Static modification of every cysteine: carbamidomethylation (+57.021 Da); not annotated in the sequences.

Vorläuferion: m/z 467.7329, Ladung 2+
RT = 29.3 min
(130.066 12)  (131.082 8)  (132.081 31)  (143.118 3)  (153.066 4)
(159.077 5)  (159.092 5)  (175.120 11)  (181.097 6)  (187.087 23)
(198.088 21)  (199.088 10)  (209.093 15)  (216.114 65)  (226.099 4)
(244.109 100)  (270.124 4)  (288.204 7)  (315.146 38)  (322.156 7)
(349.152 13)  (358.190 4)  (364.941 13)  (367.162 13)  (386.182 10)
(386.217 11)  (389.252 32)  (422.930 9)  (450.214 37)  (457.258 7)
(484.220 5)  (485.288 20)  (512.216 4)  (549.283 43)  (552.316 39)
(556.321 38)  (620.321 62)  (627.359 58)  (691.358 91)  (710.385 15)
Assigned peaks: 159.092: imm W; 175.120: y1; 216.114: a2; 226.099: b2-H2O; 244.109: b2; 315.146: b3; 322.156: y2; 358.190: a4; 386.182: b4; 386.217: y3-CH4SO; 450.214: y3; 485.288: y4-CH4SO; 549.283: y4; 556.321: y5-CH4SO; 620.321: y5; 627.359: y6-CH4SO; 691.358: y6
Match: GWAAVQM(+15.99)R [0.99]
Molecular formula: C40H63N13O11S; Precursor mass error: +2.3 ppm; Bond coverage: 6 of 7; Species: Homo sapiens; Neutral mass: 933.451 Da

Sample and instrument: The sample analysed here came from Homo sapiens. Digestion enzyme: trypsin. The data were collected using HCD fragmentation.